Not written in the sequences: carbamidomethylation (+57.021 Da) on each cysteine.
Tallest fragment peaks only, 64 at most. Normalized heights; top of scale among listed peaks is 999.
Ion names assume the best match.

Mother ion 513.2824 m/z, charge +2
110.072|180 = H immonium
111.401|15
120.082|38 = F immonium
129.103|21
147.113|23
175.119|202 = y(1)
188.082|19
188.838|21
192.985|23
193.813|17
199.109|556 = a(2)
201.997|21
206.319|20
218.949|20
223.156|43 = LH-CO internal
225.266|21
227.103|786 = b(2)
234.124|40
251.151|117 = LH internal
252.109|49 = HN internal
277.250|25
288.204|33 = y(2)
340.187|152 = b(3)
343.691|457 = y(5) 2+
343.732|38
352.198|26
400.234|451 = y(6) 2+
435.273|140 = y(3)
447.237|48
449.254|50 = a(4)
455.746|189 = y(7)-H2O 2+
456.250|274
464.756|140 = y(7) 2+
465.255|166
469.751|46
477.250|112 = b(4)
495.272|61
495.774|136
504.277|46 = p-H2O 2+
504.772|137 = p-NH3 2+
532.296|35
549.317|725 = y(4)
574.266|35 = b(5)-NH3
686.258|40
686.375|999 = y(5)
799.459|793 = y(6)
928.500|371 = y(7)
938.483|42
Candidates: {"PELHNFLR": "99%"}
Modified residues: none; Monoisotopic mass: 1024.5454 Da; Mass error: +4.7 ppm; Intensity explained: 85%; Backbone bonds with an ion: 7 of 7; From protein: Ras association domain-containing protein 1 (RASSF1, Q9NS23); Location: 303-310; Organism: Homo sapiens

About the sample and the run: Sample source (organism): Homo sapiens. Fragmented using HCD.